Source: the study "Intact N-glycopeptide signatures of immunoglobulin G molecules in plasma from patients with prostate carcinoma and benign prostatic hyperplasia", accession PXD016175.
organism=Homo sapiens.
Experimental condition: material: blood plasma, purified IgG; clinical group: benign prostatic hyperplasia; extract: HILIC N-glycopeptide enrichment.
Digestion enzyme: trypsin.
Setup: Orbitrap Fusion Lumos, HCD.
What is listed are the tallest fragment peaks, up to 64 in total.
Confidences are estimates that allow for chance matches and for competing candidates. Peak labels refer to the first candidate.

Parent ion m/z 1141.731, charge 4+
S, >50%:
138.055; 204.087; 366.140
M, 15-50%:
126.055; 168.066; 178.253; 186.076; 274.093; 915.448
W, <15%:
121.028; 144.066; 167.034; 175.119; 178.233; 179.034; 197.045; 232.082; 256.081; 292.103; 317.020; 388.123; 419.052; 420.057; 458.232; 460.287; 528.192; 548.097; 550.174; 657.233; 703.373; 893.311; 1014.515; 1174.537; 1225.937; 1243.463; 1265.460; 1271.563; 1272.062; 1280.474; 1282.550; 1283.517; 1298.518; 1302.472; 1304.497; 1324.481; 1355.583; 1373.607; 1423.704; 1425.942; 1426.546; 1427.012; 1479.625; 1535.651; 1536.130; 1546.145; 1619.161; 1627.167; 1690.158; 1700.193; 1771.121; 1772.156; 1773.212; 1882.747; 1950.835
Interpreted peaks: none made
Putative peptide: no peptide assigned